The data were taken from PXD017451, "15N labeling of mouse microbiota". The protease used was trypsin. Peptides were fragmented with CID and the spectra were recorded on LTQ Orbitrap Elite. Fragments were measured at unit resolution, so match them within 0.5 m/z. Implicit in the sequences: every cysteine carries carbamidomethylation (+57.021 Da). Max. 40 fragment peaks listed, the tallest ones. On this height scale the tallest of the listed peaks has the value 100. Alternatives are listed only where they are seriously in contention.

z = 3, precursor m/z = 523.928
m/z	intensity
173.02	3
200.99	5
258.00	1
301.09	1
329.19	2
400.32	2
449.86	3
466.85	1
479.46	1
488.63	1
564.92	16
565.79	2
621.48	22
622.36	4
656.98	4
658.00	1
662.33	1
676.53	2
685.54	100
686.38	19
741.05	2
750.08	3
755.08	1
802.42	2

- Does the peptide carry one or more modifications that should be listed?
  No, nothing to report.

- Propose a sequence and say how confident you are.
  AEGALTEVHDMLQR
Assignment confidence: firm, 99%

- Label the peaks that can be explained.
  a2 = 173.02, b2 = 200.99, y7++ = 449.86, y9++ = 564.92, y10++ = 621.48, y11++ = 656.98, y12-H2O++ = 676.53, y12++ = 685.54, y13-H2O++ = 741.05, y13++ = 750.08

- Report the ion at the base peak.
  mz=685.54; ion=y12++; description=the last 12 residues (GALTEVHDMLQR), charge 2+

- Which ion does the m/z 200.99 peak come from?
  The ion at m/z 200.99 is b2, corresponding to the first 2 residues (AE), charge 1+.

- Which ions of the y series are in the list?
  y7, y9, y10, y11, y12 and y13.

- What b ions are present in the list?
  b2.